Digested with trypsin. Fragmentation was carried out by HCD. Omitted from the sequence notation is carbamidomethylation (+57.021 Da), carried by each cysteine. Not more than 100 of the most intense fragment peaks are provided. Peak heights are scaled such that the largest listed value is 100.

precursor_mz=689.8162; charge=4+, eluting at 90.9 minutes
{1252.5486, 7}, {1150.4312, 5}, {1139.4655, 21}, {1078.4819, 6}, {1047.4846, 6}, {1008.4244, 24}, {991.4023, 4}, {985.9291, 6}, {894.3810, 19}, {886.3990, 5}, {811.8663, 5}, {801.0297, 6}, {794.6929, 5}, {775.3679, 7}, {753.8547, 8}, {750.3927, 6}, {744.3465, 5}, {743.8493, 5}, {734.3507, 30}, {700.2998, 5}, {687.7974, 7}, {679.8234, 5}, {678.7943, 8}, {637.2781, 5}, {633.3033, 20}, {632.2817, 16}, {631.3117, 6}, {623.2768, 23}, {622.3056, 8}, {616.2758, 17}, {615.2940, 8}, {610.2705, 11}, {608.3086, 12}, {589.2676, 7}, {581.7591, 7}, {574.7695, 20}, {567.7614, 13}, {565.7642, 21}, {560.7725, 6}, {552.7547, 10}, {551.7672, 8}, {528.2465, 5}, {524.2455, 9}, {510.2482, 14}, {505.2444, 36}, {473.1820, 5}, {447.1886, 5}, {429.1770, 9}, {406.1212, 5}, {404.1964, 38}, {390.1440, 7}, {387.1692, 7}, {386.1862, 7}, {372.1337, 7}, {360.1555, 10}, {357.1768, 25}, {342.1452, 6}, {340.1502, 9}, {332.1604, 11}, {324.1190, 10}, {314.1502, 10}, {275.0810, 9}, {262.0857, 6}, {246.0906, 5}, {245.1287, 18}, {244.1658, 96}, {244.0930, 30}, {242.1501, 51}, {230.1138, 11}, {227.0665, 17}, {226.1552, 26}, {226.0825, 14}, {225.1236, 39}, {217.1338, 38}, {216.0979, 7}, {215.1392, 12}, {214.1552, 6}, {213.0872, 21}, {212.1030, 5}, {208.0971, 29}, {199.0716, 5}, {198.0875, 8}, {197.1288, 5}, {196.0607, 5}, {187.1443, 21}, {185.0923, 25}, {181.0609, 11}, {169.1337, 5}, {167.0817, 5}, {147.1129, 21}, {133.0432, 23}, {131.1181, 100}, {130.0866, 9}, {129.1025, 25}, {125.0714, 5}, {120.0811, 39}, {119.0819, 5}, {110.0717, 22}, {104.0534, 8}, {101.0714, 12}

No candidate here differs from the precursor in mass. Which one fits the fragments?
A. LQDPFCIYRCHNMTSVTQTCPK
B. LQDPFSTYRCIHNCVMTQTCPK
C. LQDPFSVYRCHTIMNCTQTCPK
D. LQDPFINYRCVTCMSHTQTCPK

Answer: C, LQDPFSVYRCHTIMNCTQTCPK.

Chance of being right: 99%
Peak labels:
* 101.07 = imm. Q
* 104.05 = imm. M
* 110.07 = imm. H
* 120.08 = imm. F
* 129.10 = y1-18
* 130.09 = y1-17
* 133.04 = imm. C(cam)
* 147.11 = y1
* 214.16 = a2
* 225.12 = b2-17
* 226.16 = y2-18
* 242.15 = b2
* 244.17 = y2
* 314.15 = int(PFS-18)
* 332.16 = int(PFS)
* 340.15 = b3-17
* 357.18 = b3
* 360.16 = int(DPF)
* 372.13 = int(CTQ-18)
* 386.19 = y3-18
* 387.17 = y3-17
* 390.14 = int(CTQ)
* 404.20 = y3
* 406.12 = int(MNC)
* 447.19 = int(DPFS)
* 505.24 = y4
* 615.29 = y5-18
* 616.28 = y5-17
* 633.30 = y5
* 734.35 = y6
* 743.85 = b12-18^2
* 744.35 = b12-17^2
* 750.39 = int(PFSVYR)
* 894.38 = y7
* 991.40 = y8-17
* 1008.42 = y8
* 1078.48 = y17^2
* 1139.47 = y9
* 1252.55 = y10